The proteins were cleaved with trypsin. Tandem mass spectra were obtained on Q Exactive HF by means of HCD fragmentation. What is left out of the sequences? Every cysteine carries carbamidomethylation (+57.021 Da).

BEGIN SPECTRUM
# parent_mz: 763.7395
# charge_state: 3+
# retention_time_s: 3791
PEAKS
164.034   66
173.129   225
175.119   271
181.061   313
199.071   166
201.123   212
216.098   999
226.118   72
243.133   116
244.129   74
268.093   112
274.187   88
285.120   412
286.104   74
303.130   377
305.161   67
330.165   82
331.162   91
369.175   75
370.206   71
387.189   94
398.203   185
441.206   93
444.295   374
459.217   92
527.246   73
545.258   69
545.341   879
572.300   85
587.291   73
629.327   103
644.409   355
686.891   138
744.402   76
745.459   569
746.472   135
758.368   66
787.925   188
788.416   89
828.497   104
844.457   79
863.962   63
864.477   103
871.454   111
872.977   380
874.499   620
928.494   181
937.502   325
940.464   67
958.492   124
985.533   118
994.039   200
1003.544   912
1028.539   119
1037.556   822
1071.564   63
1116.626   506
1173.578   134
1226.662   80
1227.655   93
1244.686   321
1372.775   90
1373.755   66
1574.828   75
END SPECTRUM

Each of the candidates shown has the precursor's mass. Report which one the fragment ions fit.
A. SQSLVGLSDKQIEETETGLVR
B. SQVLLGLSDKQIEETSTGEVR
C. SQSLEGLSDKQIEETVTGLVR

Result: C, SQSLEGLSDKQIEETVTGLVR.

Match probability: 0.99
Peak identities:
216.098 → b2
1003.544 → y9
545.341 → y5
1037.556 → y19++
874.499 → y8
745.459 → y7
1116.626 → y10
285.120 → b3-H2O
872.977 → y16++
303.130 → b3
444.295 → y4
644.409 → y6
937.502 → y17++
1244.686 → y11
175.119 → y1
173.129 → internal-SL-CO
201.123 → internal-SL
994.039 → y18++
787.925 → y14++
398.203 → b4-H2O
928.494 → y17-H2O++
199.071 → b2-NH3
686.891 → y12++
1173.578 → b11
985.533 → y9-H2O
243.133 → internal-LE
387.189 → internal-SLEG
1227.655 → y11-NH3
459.217 → internal-SDKQ
331.162 → internal-SDK
1372.775 → y12
274.187 → y2
330.165 → internal-SLE
1226.662 → y11-H2O
844.457 → y15++
744.402 → y13++
1574.828 → y14
286.104 → b3-NH3
244.129 → internal-DK
527.246 → b5-H2O
587.291 → b11++
545.258 → b5
863.962 → y16-H2O++